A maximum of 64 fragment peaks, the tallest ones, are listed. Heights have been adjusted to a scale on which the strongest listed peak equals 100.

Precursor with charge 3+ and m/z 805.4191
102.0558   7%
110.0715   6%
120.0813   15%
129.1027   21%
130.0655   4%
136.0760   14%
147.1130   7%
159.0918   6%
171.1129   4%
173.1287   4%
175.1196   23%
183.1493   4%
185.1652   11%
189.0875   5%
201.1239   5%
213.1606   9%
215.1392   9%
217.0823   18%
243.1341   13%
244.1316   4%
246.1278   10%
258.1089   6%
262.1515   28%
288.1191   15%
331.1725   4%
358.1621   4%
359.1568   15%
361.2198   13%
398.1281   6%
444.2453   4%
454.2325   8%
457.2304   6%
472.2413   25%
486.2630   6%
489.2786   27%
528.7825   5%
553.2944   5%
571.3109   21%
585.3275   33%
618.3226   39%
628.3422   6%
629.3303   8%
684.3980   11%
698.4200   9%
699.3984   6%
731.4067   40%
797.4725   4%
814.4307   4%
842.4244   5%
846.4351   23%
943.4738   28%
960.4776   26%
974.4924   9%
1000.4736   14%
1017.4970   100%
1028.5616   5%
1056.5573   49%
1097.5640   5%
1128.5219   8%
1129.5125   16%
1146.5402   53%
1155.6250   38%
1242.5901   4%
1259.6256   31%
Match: TDAALVKDELVLEGNDLEQVSR (prob. 99%)
Modified residues: none
Elemental formula: C102H172N28O39
Bond coverage: 20 of 21
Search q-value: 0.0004
Stretches of unproven order: T1-D2
Annotation: y1 = 175.1196; y2 = 262.1515; y3 = 361.2198; y4 = 489.2786; y5 = 618.3226; y6 = 731.4067; y7 = 846.4351; y8 = 960.4776; y9 = 1017.4970; y10 = 1146.5402; y11 = 1259.6256; b2 = 217.0823; b3 = 288.1191; b4 = 359.1568; b5 = 472.2413; b6 = 571.3109; b7 = 699.3984; b8 = 814.4307; b9 = 943.4738; b10 = 1056.5573; b10++ = 528.7825; b11 = 1155.6250; b16++ = 842.4244; y9-NH3 = 1000.4736; y10-H2O = 1128.5219; y10-NH3 = 1129.5125; y11-NH3 = 1242.5901; b5-H2O = 454.2325; b6-H2O = 553.2944; a2 = 189.0875; a5 = 444.2453; a10 = 1028.5616; internal-LV-CO = 185.1652; internal-LV = 213.1606; internal-EL-CO = 215.1392; internal-EL = 243.1341; internal-KD = 244.1316; internal-EQ = 258.1089; internal-DEL = 358.1621; internal-DELV = 457.2304; imm. E = 102.0558

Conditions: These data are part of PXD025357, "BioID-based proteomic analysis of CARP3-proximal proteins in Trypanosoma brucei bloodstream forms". The sample comes from Trypanosoma brucei. Sample conditions: material: cells; time: bloodstream form. Digestion: trypsin. Mass spectrometer used: Q Exactive. Charge deconvolution was applied to those fragments whose charge was readable.